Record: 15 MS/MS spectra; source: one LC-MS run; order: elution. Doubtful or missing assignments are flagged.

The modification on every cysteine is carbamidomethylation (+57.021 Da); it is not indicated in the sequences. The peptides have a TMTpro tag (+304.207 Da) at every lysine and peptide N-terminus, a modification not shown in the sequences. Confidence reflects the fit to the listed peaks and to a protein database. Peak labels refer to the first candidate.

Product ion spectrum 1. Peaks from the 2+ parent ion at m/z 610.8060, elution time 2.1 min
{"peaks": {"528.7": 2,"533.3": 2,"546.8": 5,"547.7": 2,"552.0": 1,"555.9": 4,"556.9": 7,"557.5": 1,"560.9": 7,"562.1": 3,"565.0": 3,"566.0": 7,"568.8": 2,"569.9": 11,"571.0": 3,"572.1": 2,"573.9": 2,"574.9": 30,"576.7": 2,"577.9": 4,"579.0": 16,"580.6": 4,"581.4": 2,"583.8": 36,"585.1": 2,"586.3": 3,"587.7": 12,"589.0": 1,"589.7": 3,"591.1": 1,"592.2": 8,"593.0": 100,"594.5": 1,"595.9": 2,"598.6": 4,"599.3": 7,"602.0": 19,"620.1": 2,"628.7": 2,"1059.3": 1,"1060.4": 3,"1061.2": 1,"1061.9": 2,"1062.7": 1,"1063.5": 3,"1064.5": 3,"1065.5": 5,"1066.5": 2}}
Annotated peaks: {"p-H2O^2": 602.0}
Peptide call: GGGGGGGGGGGGGR, 0.60; or none of these, 0.40
Precursor neutral mass: 1219.597 Da

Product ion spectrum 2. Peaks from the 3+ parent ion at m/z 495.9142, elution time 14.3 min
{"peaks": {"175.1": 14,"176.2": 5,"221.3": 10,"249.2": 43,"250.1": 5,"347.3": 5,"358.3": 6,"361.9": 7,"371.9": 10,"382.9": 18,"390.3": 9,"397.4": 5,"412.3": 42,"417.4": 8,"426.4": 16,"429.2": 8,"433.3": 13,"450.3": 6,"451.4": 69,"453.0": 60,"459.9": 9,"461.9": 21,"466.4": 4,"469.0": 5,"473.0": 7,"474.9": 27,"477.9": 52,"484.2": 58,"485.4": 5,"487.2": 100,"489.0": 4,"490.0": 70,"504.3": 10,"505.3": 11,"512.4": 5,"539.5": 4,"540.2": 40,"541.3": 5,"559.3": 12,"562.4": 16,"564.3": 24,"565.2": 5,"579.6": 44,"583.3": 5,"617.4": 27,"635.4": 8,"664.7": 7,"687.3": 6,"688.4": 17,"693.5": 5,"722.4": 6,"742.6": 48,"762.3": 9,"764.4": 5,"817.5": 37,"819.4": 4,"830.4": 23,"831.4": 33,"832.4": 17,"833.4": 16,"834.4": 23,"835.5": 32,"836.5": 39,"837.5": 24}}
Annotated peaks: {"y1": 175.1, "y7^2": 361.9, "y3": 390.3, "y8^2": 397.4, "b5-H2O^2": 417.4, "b5^2": 426.4, "b1": 433.3, "b6-H2O^2": 453.0, "b6^2": 461.9, "p-H2O^3": 490.0, "b7^2": 505.3, "b2": 562.4, "y5": 564.3, "y5 isotope": 565.2, "b9-H2O^2": 583.3, "y6": 635.4, "b3": 693.5, "y7": 722.4, "b4": 764.4}
Peptide call: QEMASASSSQR, 0.99
Molecular formula: C52[13C]7H101N17[15N]2O23S
Calculated mass: 1484.7214 Da
Share of listed intensity explained: 24%
Precursor neutral mass: 1484.721 Da
Order taken from the database: S9-Q10

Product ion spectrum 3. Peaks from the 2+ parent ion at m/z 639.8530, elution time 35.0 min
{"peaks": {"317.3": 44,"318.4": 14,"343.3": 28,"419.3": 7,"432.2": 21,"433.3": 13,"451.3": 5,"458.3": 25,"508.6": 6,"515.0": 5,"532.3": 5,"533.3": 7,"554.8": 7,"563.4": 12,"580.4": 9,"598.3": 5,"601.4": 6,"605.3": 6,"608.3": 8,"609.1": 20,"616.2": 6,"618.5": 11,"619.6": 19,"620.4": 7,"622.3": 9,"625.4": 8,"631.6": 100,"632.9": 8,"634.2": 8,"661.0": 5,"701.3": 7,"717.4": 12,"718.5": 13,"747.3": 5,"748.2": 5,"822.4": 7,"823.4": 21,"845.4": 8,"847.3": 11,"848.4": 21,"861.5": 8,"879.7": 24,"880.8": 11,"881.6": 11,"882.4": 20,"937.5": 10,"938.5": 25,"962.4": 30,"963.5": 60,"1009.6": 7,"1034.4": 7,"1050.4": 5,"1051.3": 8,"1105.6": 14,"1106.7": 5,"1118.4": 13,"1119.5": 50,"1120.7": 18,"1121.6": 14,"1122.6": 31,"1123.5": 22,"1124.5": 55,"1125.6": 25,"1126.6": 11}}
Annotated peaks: {"y3": 317.3, "b1": 419.3, "y4": 432.2, "b2": 532.3, "b3-H2O": 601.4, "b3": 619.6, "b3 isotope": 620.4, "b4": 718.5, "y7": 747.3, "b6": 962.4}
Peptide call: NLSVEDAAR, 0.70; or none of these, 0.30
Precursor neutral mass: 1277.691 Da

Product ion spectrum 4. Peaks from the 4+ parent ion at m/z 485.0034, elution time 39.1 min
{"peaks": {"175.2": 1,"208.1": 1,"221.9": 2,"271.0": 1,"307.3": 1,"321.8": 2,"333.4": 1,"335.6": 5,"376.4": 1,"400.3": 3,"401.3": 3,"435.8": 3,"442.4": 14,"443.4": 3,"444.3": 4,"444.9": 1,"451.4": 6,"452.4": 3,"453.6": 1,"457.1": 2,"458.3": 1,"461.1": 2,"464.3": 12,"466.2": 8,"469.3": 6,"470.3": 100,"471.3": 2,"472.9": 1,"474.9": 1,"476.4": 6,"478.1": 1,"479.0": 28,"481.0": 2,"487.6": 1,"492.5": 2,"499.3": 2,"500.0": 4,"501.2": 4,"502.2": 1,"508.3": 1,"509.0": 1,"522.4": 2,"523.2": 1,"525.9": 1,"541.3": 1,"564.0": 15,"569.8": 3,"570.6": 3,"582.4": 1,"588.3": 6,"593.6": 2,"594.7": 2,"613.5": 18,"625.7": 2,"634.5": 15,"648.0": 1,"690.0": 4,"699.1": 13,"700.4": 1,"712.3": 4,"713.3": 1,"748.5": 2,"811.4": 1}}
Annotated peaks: {"b1^2": 221.9, "b4^2": 400.3, "b5^2": 435.8, "b1": 442.4, "b1 isotope": 443.4, "y7^2": 470.3, "y3": 476.4, "b6^2": 500.0, "b7^2": 564.0, "y9^2": 569.8, "y4 or b8^2": 613.5, "y10^2": 634.5, "y11^2": 699.1, "y12^2": 748.5}
Peptide call: HVEEAQQVVHWDR, 0.99
Molecular formula: C79[13C]7H130N24[15N]2O25
Calculated mass: 1935.9876 Da
Share of listed intensity explained: 58%
Organism: Homo sapiens
Precursor neutral mass: 1935.984 Da
Order taken from the database: V8-H10, W11-R13

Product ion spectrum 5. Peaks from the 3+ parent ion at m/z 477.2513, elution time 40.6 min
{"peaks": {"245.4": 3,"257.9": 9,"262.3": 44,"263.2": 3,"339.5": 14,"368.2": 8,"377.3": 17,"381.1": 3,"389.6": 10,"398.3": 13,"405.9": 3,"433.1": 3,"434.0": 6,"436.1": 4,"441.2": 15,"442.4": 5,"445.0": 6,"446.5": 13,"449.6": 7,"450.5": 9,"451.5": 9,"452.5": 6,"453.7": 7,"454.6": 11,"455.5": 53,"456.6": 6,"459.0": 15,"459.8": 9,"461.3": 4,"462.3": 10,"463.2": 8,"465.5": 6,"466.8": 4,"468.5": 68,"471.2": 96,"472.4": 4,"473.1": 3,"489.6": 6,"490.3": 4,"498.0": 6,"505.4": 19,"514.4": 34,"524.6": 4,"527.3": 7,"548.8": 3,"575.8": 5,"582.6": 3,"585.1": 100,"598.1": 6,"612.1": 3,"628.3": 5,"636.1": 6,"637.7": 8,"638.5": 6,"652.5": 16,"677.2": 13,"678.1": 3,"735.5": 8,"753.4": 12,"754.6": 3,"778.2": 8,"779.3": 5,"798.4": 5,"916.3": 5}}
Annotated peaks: {"y4^2": 257.9, "y2": 262.3, "y5^2": 339.5, "y3": 377.3, "y6^2": 389.6, "b5^2": 459.0, "p-H2O^3": 471.2, "b2": 505.4, "y4": 514.4, "b7^2": 585.1, "b3": 652.5, "y5": 677.2, "y5 isotope": 678.1, "b4-H2O": 735.5, "b4": 753.4, "y6": 778.2, "y6 isotope": 779.3}
Peptide call: SLFTYHDSR, 0.99
Molecular formula: C58[13C]7H97N15[15N]2O19
Calculated mass: 1428.7322 Da
Share of listed intensity explained: 52%
Organism: Homo sapiens
Precursor neutral mass: 1428.732 Da
Order taken from the database: S1-L2, S8-R9

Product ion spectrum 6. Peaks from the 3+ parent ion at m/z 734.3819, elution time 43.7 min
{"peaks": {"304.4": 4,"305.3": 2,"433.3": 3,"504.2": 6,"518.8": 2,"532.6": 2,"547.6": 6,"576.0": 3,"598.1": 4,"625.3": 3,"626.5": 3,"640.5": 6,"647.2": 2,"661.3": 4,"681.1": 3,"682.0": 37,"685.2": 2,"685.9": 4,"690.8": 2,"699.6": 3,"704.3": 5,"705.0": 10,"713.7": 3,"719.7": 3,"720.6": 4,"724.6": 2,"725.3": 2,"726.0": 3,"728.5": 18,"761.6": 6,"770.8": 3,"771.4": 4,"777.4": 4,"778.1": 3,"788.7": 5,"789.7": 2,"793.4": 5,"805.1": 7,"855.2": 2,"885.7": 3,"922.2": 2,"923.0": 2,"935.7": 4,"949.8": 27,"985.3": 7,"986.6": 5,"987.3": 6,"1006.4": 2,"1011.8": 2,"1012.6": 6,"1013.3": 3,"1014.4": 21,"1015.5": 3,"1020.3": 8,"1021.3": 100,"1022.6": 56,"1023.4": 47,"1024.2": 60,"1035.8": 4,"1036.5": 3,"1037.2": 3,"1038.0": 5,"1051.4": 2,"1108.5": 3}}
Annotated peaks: {"b7^2": 640.5, "b4": 661.3, "b8^2": 705.0, "p-H2O^3": 728.5, "y6": 793.4, "b10^2": 805.1, "y7": 922.2, "b12^2": 949.8, "b13^2": 1014.4, "y8": 1051.4, "y9": 1108.5}
Peptide call: GAVEKGEELSCEER, 0.99
Molecular formula: C79[13C]14H155N21[15N]4O33S
Calculated mass: 2200.1291 Da
Share of listed intensity explained: 18%
Organism: Homo sapiens
Precursor neutral mass: 2200.124 Da
Order taken from the database: G1-E4, L9-S10, C11-E12

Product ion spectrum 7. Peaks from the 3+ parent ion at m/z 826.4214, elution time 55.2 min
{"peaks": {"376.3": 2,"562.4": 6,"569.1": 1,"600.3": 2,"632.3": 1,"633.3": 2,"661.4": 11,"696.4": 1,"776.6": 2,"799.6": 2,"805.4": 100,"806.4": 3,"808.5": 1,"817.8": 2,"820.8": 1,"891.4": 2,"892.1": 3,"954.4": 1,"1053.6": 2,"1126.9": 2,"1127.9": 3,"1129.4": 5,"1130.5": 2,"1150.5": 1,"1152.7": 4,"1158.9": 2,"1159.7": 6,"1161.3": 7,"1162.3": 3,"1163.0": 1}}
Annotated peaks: -
Peptide call: M[Oxidation]EDSVGCLETAEEVKR, 0.60; or none of these, 0.40
Precursor neutral mass: 2476.242 Da

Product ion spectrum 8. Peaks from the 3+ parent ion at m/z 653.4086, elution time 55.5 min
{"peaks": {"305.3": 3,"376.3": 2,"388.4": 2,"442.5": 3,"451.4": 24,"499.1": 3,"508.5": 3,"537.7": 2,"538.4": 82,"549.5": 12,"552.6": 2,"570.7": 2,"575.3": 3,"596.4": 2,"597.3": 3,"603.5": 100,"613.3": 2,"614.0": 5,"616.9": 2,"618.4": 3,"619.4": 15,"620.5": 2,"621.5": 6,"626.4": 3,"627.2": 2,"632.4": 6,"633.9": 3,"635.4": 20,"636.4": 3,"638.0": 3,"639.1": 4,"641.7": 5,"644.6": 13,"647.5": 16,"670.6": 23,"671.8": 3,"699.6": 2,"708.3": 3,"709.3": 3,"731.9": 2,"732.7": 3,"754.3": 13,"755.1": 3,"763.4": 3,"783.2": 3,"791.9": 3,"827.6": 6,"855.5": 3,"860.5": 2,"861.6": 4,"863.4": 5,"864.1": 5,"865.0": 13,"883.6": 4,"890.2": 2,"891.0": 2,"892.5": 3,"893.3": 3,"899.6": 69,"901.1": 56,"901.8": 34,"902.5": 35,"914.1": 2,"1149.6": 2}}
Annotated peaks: {"b1": 376.3, "y1": 451.4, "b7^2": 538.4, "y4^2": 549.5, "y5^2": 614.0, "b3": 619.4, "b3 isotope": 620.5, "p-H2O^3": 647.5, "y6^2": 670.6, "b8^2": 754.3, "b5": 861.6, "y2": 883.6}
Peptide call: AQDIETLKK, 0.90
Molecular formula: C69[13C]21H155N15[15N]6O25
Calculated mass: 1957.2030 Da
Share of listed intensity explained: 30%
Organism: Homo sapiens
Precursor neutral mass: 1957.204 Da
Order taken from the database: Q2-D3, T6-L7

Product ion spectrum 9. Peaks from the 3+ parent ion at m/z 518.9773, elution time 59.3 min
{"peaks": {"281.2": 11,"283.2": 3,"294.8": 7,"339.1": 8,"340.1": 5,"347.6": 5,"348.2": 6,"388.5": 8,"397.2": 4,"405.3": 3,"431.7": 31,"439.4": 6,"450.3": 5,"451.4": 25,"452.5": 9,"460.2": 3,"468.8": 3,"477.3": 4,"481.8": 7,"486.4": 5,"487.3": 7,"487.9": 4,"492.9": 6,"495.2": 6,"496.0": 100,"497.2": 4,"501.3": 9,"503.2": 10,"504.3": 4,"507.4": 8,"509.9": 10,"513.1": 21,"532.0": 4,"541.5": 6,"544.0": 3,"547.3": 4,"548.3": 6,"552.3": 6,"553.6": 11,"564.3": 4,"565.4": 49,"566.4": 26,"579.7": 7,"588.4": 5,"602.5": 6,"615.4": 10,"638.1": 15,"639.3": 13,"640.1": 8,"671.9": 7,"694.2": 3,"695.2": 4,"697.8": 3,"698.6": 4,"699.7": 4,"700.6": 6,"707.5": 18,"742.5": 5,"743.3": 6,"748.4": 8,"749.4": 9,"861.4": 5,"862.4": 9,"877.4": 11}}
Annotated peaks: {"y1": 451.4, "y1 isotope": 452.5, "b6^2": 496.0, "b2": 503.2, "b2 isotope": 504.3, "p-H2O^3": 513.1, "y2": 565.4, "b3": 602.5, "b5": 877.4}
Peptide call: VVVCDINK, 0.98
Molecular formula: C56[13C]14H121N13[15N]4O19S
Calculated mass: 1553.9096 Da
Share of listed intensity explained: 37%
Organism: Homo sapiens
Precursor neutral mass: 1553.910 Da
Order taken from the database: V1-V2, C4-D5

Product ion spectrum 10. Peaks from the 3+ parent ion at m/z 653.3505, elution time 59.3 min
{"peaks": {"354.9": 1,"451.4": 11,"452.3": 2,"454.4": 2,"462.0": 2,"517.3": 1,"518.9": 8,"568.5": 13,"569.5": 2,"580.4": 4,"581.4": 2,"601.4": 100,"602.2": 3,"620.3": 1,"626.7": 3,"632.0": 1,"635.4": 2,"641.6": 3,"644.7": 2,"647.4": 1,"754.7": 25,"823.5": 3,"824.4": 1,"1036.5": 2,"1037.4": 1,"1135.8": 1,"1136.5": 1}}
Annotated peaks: {"y1": 451.4, "y1 isotope": 452.3, "b5^2": 454.4, "y5^2": 462.0, "b6^2": 518.9, "b7^2": 568.5, "y2": 580.4, "y2 isotope": 581.4, "b10^2": 754.7, "y4": 823.5, "y4 isotope": 824.4, "b6": 1036.5, "b6 isotope": 1037.4}
Peptide call: VNPYEEVDQEK, 0.90
Molecular formula: C74[13C]14H138N16[15N]4O29
Calculated mass: 1957.0290 Da
Share of listed intensity explained: 39%
Organism: Homo sapiens
Precursor neutral mass: 1957.030 Da
Order taken from the database: V1-E5, D8-Q9

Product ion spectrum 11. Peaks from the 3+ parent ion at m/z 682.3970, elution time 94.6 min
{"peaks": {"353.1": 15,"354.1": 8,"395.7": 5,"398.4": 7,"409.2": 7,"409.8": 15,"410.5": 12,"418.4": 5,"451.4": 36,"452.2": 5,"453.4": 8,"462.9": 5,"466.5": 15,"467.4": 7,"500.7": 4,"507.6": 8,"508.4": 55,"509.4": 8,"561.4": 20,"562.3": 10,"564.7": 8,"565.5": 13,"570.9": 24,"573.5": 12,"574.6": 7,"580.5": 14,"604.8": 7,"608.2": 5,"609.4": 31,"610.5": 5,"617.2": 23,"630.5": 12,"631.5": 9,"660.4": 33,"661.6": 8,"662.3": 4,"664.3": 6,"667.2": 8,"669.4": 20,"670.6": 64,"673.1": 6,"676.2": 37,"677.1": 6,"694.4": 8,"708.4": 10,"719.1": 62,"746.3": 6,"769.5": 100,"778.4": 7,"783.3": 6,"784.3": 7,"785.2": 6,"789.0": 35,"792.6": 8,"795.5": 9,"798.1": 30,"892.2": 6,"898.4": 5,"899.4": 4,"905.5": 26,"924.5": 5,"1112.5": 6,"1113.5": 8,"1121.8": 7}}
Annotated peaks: {"b1": 418.4, "y1": 451.4, "y2": 508.4, "y2 isotope": 509.4, "y3": 609.4, "y3 isotope": 610.5, "b9-H2O^2": 660.4, "b9^2": 669.4, "y10^2": 676.2, "y4": 708.4, "b10^2": 719.1, "b11^2": 769.5, "b12-H2O^2": 789.0, "b12^2": 798.1}
Peptide call: LYNVVVDTEVTGK, 0.85; or none of these, 0.15
Molecular formula: C80[13C]14H155N17[15N]4O28
Calculated mass: 2044.1702 Da
Share of listed intensity explained: 48%
Organism: Homo sapiens
Precursor neutral mass: 2044.169 Da
Order taken from the database: Y2-N3, V4-E9

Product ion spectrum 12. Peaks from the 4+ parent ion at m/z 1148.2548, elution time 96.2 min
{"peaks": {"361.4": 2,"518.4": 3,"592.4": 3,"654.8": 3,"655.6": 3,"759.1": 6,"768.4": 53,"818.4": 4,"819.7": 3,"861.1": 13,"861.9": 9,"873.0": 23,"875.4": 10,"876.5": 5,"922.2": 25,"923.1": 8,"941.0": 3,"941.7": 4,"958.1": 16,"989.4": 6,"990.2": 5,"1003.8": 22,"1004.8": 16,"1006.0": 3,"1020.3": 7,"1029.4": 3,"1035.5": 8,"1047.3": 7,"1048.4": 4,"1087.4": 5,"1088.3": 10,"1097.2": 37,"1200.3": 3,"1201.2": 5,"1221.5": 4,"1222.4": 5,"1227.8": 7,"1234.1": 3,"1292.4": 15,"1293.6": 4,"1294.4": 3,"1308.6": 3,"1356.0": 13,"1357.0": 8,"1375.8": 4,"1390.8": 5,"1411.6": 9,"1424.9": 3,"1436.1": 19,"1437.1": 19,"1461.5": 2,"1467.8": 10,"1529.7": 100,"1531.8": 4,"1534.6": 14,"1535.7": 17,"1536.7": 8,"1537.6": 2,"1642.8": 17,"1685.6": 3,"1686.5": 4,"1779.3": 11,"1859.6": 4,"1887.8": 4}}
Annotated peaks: {"y9^2": 518.4, "b2": 592.4, "y12^2": 654.8, "y7": 818.4, "y15^2": 861.1, "y8": 875.4, "y8 isotope": 876.5, "b14^2": 922.2, "y16^2": 941.0, "b15^2": 1003.8, "b6": 1029.4, "y9": 1035.5, "y20^2": 1200.3, "y11": 1221.5, "y12": 1308.6, "b21^2": 1356.0, "b22^2": 1436.1, "y14": 1534.6}
Peptide call: WTPPQDSGGREDIVYSVTCEQCWPESGECGPCEASVR, 0.90
Molecular formula: C186[13C]7H290N52[15N]2O68S4
Calculated mass: 4588.9953 Da
Share of listed intensity explained: 24%
Organism: Homo sapiens
Precursor neutral mass: 4588.990 Da
Order taken from the database: W1-T2, P3-D6, S7-V14, S16-V17, T18-Q21, P24-E25, G27-E28, P31-R37

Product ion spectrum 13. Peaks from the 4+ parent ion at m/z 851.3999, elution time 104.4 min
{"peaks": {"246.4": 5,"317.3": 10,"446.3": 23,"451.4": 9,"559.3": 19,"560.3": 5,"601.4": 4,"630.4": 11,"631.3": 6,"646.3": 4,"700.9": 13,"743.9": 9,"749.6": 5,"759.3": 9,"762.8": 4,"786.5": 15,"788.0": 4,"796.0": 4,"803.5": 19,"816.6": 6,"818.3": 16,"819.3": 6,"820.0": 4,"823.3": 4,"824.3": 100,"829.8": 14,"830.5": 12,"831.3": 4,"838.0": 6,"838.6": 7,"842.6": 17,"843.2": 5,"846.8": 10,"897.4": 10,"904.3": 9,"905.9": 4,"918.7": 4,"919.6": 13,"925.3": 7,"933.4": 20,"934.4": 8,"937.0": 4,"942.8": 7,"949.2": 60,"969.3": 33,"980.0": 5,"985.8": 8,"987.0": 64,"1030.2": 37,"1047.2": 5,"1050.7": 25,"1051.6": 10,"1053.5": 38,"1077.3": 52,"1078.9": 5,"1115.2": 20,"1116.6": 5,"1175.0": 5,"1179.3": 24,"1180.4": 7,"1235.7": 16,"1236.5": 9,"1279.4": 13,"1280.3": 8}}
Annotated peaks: {"y3": 317.3, "y4": 446.3, "y5": 559.3, "y5 isotope": 560.3, "y6": 630.4, "y7": 759.3, "b11^2": 803.5, "b13^2": 904.3, "y9": 933.4, "y9 isotope": 934.4, "y17^2": 949.2, "b14^2": 969.3, "b15^2": 1050.7, "b16^2": 1115.2, "b17^2": 1179.3, "b18^2": 1235.7, "b19^2": 1279.4}
Peptide call: VDEFPLCGHM[Oxidation]VSDEYEQLSSEALEAAR, 0.99
Molecular formula: C139[13C]7H225N35[15N]2O52S2
Calculated mass: 3401.5716 Da
Share of listed intensity explained: 35%
Organism: Homo sapiens
Precursor neutral mass: 3401.570 Da
Order taken from the database: V1-M10, S12-D13, A25-R27

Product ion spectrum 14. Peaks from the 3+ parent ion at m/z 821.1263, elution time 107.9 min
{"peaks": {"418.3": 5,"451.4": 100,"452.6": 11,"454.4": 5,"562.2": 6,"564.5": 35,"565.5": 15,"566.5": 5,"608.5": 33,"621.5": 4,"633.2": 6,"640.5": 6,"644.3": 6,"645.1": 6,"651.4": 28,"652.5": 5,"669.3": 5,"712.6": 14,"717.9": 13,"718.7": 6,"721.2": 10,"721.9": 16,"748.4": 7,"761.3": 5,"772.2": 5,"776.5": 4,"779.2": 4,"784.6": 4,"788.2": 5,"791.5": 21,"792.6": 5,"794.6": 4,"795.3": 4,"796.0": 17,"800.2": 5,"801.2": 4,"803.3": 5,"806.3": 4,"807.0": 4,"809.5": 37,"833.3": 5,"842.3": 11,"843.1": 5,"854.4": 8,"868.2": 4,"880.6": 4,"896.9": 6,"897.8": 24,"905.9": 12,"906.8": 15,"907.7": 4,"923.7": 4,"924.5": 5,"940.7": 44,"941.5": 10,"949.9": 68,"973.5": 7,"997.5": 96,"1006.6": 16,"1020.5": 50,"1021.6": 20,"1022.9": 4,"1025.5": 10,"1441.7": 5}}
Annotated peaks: {"b1": 418.3, "y1": 451.4, "y2": 564.5, "y3": 651.4, "y3 isotope": 652.5, "y10-H2O^2": 712.6, "b10-H2O^2": 717.9, "y10^2": 721.2, "b4": 776.5, "b11^2": 791.5, "b12^2": 842.3, "y5": 880.6, "b13^2": 905.9, "b14-H2O^2": 940.7, "b14^2": 949.9, "b6": 1020.5, "b6 isotope": 1021.6, "y10": 1441.7}
Peptide call: LFPNMLPSTFETQSLK, 0.99
Molecular formula: C101[13C]14H183N21[15N]4O31S
Calculated mass: 2460.3584 Da
Share of listed intensity explained: 49%
Organism: Homo sapiens
Precursor neutral mass: 2460.357 Da
Order taken from the database: F2-N4, M5-L6, P7-E11

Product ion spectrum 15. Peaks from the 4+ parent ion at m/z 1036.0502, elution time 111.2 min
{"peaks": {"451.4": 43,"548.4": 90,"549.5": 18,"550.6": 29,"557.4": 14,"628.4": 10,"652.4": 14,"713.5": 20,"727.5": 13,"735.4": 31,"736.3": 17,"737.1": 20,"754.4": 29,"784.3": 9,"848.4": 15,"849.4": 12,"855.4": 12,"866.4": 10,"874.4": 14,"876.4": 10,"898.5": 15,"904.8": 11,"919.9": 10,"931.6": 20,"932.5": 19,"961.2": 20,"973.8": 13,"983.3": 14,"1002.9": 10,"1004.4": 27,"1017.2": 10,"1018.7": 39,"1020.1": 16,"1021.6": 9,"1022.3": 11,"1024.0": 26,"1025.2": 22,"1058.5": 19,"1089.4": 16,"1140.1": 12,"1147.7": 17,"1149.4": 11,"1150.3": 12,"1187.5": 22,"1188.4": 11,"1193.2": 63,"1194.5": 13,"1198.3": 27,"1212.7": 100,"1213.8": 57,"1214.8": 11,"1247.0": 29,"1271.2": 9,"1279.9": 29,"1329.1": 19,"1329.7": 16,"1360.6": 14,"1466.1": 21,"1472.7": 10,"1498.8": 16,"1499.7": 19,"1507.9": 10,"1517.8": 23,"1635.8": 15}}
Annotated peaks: {"y1": 451.4, "y2": 548.4, "y2 isotope": 549.5, "y6-NH3": 931.6, "b17^2": 983.3, "y17^2": 1089.4, "b9": 1212.7, "b9 isotope": 1213.8, "b22-H2O^2": 1279.9, "b27^2": 1517.8}
Peptide call: APEPEDVAVPGGVDLLTLPQLCFPGGVCVATEPK, 0.60; or none of these, 0.40
Precursor neutral mass: 4140.172 Da

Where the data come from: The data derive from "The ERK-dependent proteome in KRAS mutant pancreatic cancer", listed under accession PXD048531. The sample is from Homo sapiens. The study maps ERK-dependent protein and phosphosite changes in KRAS mutant pancreatic cancer cell lines treated with the selective ERK1/2 inhibitor SCH772984 or DMSO for 1 and 24 h. Each cell line forms one TMTpro 16-plex set (quadruplicates per condition and time), fractionated by high-pH reversed phase and analysed for global proteome and Fe-NTA/TiO2-enriched phosphoproteome. Urea lysis, reduction/alkylation, LysC/trypsin digestion, TMTpro 16-plex labelling, high-pH RP fractionation (24 proteome fractions; Fe-NTA then TiO2 phosphoenrichment), nanoLC C18 120 min on Orbitrap Fusion Lumos, SPS-MS3 for proteome, HCD MS2 for phosphoproteome. Proteins were digested with trypsin. MS/MS on Orbitrap Fusion Lumos, fragmentation by CID. Fragment tolerance: 0.5 m/z.